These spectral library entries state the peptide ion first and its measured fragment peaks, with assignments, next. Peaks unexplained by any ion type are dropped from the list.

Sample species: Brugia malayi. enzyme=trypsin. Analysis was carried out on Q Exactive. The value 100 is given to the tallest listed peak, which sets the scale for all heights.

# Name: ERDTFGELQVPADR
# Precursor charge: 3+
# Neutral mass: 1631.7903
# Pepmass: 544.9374
mass	rel_int	Annotation
458.234	100	y4
835.354	52	b7
175.118	40	y1
557.302	31	y5
229.620	19	y4(2+)
102.055	18	a1
685.360	17	y6
120.080	16	imm F
215.138	16	internal-EL-28
1076.500	15	b9
948.440	14	b8
807.360	13	a7
101.071	13	imm Q
706.310	10	b6
187.071	10	internal-GE
242.149	10	internal-LQ
361.182	9	y3
141.102	9	internal-PA-28
441.206	9	y4-17
158.092	9	y1-17
197.128	9	internal-VP
273.118	6	y2-17
668.335	6	y6-17
112.087	6	imm R-17
243.133	6	internal-EL
502.224	5	b4
649.292	5	b5
474.722	5	b8(2+)
286.150	5	b2
269.123	4	b2-17
678.316	4	a6
920.441	4	a8
169.096	4	internal-PA
284.123	4	internal-PAD
418.181	4	b7(2+)
1175.558	4	b10
798.440	3	y7
817.342	3	b7-18
1147.563	3	a10
279.154	3	y5(2+)
1048.499	3	a9
290.145	3	y2
344.155	3	y3-17
401.177	3	b3
225.122	3	internal-EL-18
631.279	3	b5-18
474.229	3	a4
217.081	3	internal-DT
$$$$
Reliability: almost certain

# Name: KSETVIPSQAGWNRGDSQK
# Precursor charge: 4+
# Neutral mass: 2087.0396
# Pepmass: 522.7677
mass	rel_int	Annotation
545.291	100	b5
715.840	98	y13(2+)
129.102	76	y1-18
477.562	62	y13(3+)
667.313	50	y12(2+)
658.374	42	b6
559.769	39	y10(2+)
101.071	34	imm Q
527.281	33	b5-18
159.091	32	imm W
658.305	29	y12-18(2+)
130.086	29	y1-17
147.112	23	y1
157.097	22	internal-PS-28
362.202	20	y3
707.336	20	y13-18(2+) M+1
216.097	19	internal-SQ
185.092	18	internal-PS
623.800	17	y11(2+)
300.118	17	internal-SET-18
706.833	17	y13-18(2+)
1047.492	15	y9
295.139	15	internal-PSQ-18
428.213	15	b4-18
102.055	15	imm E
615.285	14	y11-17(2+)
517.297	13	a5
446.224	13	b4
217.082	12	internal-SE
258.144	11	y2-17
244.107	11	internal-GW
640.366	10	b6-18
189.086	10	internal-SE-28
318.129	10	internal-SET
313.149	10	internal-PSQ
216.133	10	b2
167.081	10	internal-PS-18
327.166	9	b3-18
345.176	9	b3
630.380	8	a6
112.087	8	imm R-17
287.134	7	internal-SQA
787.369	7	y7-17
417.197	7	internal-SETV
198.123	7	b2-18
804.392	6	y7
$$$$
Reliability: almost certain

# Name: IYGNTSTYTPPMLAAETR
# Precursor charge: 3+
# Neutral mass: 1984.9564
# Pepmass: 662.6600
mass	rel_int	Annotation
136.075	100	imm Y
493.258	84	y9(2+)
888.457	59	y8
171.112	48	internal-TP-28
985.505	39	y9
547.281	33	y5
660.365	32	y6
175.118	31	y1
276.165	29	y2
229.100	22	internal-PM
249.159	22	a2
201.105	20	internal-PM-28
791.407	19	y7
476.243	16	y4
104.053	12	imm M
102.055	11	imm E
342.183	11	internal-PML
444.732	11	y8(2+)
158.092	10	y1-17
983.444	9	b9-18
277.153	9	b2
143.081	9	internal-AA
198.087	9	internal-NT-18
185.128	9	internal-LA
115.086	8	internal-AA-28
216.097	7	internal-NT
237.122	7	internal-TY-28
265.117	7	internal-TY
326.152	6	internal-PPM
172.071	6	internal-GN
719.332	6	b7-18
439.234	6	internal-PPML
720.319	6	b7-17
195.112	5	internal-PP
199.107	5	internal-TP
405.208	5	y3
157.133	5	internal-LA-28
112.087	5	imm R-17
247.107	5	internal-TY-18
984.433	5	b9-17
436.181	4	internal-YGNT
256.165	4	internal-LAA
1086.558	4	y10
201.087	4	internal-AE
181.097	4	internal-TP-18
$$$$
Reliability: almost certain

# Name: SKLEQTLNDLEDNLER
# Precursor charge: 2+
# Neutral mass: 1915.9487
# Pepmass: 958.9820
mass	rel_int	Annotation
531.287	100	y4
1331.642	90	y11
1117.509	75	y9
175.119	75	y1
216.134	73	b2
888.440	67	y7
1230.594	64	y10
950.469	58	parent-17(2+)
1588.742	58	y13
311.207	51	b3-18
329.217	46	b3
949.973	45	parent-18(2+)
1459.699	45	y12
1701.825	34	y14
646.314	31	y5
1003.466	29	y8
458.260	29	b4
775.357	28	y6
243.133	23	internal-LE
215.138	21	internal-TL
343.160	18	internal-LND
230.077	18	internal-ND
1029.520	18	b9
304.161	17	y2
1442.670	17	y12-17
1386.670	16	b12
101.071	15	imm Q
800.450	14	b7
198.123	14	b2-18
112.087	12	imm R-17
417.244	12	y3
440.248	12	b4-18
158.092	11	y1-17
371.191	11	internal-LEQ
514.261	11	y4-17
1570.737	10	y13-18
669.356	10	b6-18
586.321	10	b5
187.143	10	internal-TL-28
197.128	9	internal-TL-18
1441.686	9	y12-18
914.496	9	b8
102.055	9	imm E
1100.488	9	y9-17
199.107	8	b2-17
687.365	8	b6
287.135	8	y2-17
1314.610	8	y11-17
$$$$
Reliability: almost certain